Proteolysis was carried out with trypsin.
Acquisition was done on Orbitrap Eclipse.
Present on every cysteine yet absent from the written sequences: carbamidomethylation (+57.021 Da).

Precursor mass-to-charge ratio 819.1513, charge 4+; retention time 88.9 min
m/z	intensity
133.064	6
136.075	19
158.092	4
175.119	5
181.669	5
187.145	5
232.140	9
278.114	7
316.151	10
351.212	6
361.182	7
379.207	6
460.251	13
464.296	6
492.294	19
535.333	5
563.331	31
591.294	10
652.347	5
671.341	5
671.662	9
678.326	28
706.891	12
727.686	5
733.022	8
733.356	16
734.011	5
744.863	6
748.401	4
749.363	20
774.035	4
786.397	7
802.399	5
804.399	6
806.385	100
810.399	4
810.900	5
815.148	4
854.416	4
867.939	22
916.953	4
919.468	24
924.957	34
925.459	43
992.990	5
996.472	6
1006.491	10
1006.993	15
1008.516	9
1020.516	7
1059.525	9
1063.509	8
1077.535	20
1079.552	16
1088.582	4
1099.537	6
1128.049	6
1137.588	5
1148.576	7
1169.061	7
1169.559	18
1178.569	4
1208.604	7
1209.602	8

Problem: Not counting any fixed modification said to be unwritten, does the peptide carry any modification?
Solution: Yes. Reportable: oxidation on M12.

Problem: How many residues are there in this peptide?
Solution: Residue count: 32.

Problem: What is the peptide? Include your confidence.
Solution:
* LGAHLAPGTTVM[Oxidation]HEGFVNYNAGTLGASMVEGR - 0.99

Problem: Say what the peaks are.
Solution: 175.119 is y1+ +R; 232.140 is y2+ +G; 361.182 is y3+ +E; 460.251 is y4+ +V; 591.294 is y5+ +M; 678.326 is y6+ +S; 749.363 is y7+ +A; 806.385 is y8+ +G; 919.468 is y9+ +L; 1020.516 is y10+ +T; 1077.535 is y11+ +G; 1148.576 is y12+ +A; 379.207 is b4+; 492.294 is b5+ +L; 563.331 is b6+ +A; 744.863 is b15++; 867.939 is b17++ +FV; 924.957 is b18++ +N; 1006.491 is b19++ +Y; 1063.509 is b20++ +N; 733.022 is b21+++ +A; 158.092 is y1-NH3+; 1059.525 is y11-H2O+; 810.900 is y16-H2O++; 1169.061 is b23-H2O++; 1169.559 is b23-NH3++; 351.212 is a4+; 464.296 is a5+; 535.333 is a6+; 278.114 is internal NY; 136.075 is Y immonium; 733.356 is b21+++ iso1; 925.459 is b18++ iso1; 1006.993 is b19++ iso1

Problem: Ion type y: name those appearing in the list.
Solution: y1, y2, y3, y4, y5, y6, y7, y8, y9, y10, y11 and y12.

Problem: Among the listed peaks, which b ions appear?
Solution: b4, b5, b6, b15, b17, b18, b19, b20 and b21.

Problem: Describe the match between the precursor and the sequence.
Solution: Taking 819.1499 as the calculated m/z, the error equals +1.7 ppm.

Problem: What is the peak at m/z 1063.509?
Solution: The signal at m/z 1063.509 is annotated b20++: the first 20 residues (LGAHLAPGTTVMHEGFVNYN), charge 2+.